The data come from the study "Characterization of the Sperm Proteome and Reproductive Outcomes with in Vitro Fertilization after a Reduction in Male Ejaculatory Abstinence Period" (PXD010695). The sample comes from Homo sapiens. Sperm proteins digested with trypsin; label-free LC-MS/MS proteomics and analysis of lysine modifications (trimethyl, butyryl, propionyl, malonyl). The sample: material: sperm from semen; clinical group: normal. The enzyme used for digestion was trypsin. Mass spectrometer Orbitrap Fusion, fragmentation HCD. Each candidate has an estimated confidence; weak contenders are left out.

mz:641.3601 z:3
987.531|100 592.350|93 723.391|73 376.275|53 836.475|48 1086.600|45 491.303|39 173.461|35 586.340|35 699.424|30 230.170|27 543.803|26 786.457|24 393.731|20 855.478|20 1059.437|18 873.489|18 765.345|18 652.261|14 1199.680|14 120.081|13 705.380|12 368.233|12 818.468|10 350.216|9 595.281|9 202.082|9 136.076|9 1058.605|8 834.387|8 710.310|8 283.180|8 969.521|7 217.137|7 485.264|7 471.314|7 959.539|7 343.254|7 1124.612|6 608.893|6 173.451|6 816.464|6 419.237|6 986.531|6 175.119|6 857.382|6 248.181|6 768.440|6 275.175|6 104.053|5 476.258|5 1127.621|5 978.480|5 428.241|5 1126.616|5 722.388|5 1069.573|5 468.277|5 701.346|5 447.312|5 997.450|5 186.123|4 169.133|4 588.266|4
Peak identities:
ion	m/z
immonium M	104.05
int. SN	202.08
whole tag	230.17
b1+	343.25
y1+	376.28
y6++	468.28
b2+	471.31
y2+	491.30
b3+	586.34
y3+	592.35
b4+	699.42
y4-H2O+	705.38
y4+	723.39
b5-H2O+	768.44
b5+	786.46
y5-H2O+	818.47
y5+	836.48
b6-H2O+	855.48
b6+	873.49
a7+	959.54
b7-H2O+	969.52
b7+	987.53
a8+	1058.61
b8-NH3+	1069.57
b8+	1086.60
b9+	1199.68
Candidate sequences:
1. [TMT6plex]-LQDLSSNVLMTDK[TMT6plex] (confident, 99%)
Monoisotopic mass: 1921.0596 Da | Matched intensity: 68% | Bond coverage: 12 of 12 | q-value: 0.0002 | From protein: Serine/threonine kinase-like domain-containing protein STKLD1 (STKLD1, Q8NE28) | Protein positions: 173-185 | Taxon: Homo sapiens | Measured neutral mass: 1921.058 Da | Order not fixed by the main ion series: none